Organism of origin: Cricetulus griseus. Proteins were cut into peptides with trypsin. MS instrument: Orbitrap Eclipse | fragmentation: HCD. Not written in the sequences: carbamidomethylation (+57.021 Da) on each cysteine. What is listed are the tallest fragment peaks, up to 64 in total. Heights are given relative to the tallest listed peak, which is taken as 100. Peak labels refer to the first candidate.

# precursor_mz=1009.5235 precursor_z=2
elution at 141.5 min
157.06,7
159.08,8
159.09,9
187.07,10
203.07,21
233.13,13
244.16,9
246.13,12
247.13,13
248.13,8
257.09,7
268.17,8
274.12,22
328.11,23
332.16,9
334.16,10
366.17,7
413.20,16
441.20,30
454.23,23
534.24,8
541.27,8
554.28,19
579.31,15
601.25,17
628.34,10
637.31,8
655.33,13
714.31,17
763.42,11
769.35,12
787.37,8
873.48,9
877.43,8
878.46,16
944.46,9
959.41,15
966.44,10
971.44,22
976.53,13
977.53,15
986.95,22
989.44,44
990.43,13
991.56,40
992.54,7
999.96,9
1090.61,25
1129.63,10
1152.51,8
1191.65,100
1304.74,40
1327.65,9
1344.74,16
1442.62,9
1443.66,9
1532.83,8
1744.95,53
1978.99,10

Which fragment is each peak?
244.16,y2
246.13,a2
274.12,b2
328.11,PDD internal
332.16,FSP internal
441.20,PDDL internal
554.28,PDDLI internal
579.31,y5
714.31,b6
763.42,y7
878.46,y8
944.46,y17-NH3++
991.56,y9
1090.61,y10
1191.65,y11
1304.74,y12
1532.83,y14
1744.95,y16

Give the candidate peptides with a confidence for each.
LCPDDLITVLDAITFSPK, probability 99%

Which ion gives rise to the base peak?
m/z 1191.65 is due to y11, that is, the last 11 residues (TVLDAITFSPK), charge 1+.